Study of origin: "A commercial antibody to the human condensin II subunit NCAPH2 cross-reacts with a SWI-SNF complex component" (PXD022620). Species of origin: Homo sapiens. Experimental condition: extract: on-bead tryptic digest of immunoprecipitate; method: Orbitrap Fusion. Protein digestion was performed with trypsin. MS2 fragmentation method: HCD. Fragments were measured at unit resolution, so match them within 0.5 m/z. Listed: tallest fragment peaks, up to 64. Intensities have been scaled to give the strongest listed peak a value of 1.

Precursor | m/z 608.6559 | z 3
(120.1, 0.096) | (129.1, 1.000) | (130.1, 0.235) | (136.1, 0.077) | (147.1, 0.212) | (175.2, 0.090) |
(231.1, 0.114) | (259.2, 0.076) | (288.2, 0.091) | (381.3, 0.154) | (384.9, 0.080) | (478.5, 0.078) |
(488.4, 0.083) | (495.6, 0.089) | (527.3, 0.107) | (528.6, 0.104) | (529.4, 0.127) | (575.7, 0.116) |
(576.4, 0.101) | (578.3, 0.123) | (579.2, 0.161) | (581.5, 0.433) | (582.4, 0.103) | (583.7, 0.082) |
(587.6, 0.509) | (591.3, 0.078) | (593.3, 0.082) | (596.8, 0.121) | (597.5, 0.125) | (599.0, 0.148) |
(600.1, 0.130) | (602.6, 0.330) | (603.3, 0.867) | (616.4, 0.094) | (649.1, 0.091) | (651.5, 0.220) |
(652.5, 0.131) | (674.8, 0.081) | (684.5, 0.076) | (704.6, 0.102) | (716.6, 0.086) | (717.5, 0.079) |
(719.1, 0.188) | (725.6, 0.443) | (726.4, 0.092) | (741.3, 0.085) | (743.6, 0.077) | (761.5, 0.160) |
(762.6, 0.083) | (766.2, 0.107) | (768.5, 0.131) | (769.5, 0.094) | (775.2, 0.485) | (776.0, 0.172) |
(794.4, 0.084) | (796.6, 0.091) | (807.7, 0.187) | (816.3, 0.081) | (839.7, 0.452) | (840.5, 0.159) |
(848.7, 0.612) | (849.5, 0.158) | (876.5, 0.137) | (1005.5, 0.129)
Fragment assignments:
mz,ion
129.1,y1-H2O
848.7,y15^2
775.2,y14^2
839.7,b15^2
725.6,y13^2
602.6,precursor-H2O^3
147.1,y1
761.5,y7
381.3,y7^2
876.5,y8
1005.5,y9
704.6,y6
120.1,imm F
762.6,y7 M+1
674.8,y12^2
743.6,y7-H2O
259.2,b2-NH3
Best candidate: KFVTETLEDGSRLNSK (99%)
PTMs: none; Chemical formula: C78H130N22O28; Theoretical neutral mass: 1822.9425 Da; Precursor mass error: +1.9 ppm; Backbone bonds with an ion: 9 of 15; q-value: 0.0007; Source protein: Testis-expressed protein 10 (TEX10, Q9NXF1); Protein positions: 462-477; Neutral mass: 1822.946 Da; Stretches of unproven order: E5-L7, S11-S15